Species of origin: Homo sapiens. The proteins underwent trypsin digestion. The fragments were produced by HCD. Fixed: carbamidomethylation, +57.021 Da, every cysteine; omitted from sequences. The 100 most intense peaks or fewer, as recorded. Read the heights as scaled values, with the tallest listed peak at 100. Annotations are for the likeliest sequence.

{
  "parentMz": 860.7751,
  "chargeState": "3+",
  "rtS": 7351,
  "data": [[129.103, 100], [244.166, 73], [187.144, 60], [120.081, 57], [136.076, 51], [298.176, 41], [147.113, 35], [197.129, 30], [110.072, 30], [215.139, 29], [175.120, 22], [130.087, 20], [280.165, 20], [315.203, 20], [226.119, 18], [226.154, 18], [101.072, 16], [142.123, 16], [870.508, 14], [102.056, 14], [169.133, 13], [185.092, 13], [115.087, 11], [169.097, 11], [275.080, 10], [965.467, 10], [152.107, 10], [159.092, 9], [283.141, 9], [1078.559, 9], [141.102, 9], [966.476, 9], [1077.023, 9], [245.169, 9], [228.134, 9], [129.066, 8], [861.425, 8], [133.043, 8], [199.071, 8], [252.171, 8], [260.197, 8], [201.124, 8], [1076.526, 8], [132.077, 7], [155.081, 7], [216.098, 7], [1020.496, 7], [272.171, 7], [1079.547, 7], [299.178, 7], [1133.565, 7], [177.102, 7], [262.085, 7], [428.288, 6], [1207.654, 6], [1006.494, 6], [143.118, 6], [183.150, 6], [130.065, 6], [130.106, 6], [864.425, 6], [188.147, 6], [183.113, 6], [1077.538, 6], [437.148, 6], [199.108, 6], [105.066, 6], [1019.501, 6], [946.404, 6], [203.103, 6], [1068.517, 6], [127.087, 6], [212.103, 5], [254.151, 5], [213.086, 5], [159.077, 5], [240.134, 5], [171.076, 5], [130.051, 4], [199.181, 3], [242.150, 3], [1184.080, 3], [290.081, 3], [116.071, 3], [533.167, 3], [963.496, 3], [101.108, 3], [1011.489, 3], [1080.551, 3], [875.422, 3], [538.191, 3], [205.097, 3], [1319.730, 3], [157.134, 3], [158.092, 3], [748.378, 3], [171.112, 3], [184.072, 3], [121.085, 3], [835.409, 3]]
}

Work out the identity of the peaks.
- y1, 147.113
- y2, 244.166
- y3, 315.203
- y4, 428.288
- y7, 864.425
- y8, 965.467
- y9, 1078.559
- y11, 1319.730
- y17(2+), 1019.501
- y18(2+), 1076.526
- b2, 215.139
- b19(2+), 1133.565
- y1-18, 129.103
- y1-17, 130.087
- y2-18, 226.154
- b2-18, 197.129
- b3-18, 298.176
- a2, 187.144
- internal CFE, 437.148
- internal NCEE, 533.167
- imm. K, 101.108
- imm. E, 102.056
- imm. F, 120.081
- imm. C(cam), 133.043
- imm. F+i, 121.085
- a2+i, 188.147
- y2+i, 245.169
- b3-18+i, 299.178
- y8+i, 966.476
- y18(2+)+i, 1077.023

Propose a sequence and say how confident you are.
- LTTINCEEGDKLKLTCFELAPK | 99%

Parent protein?
Gamma-interferon-inducible protein 16 (IFI16, Q16666), residues 722 to 743.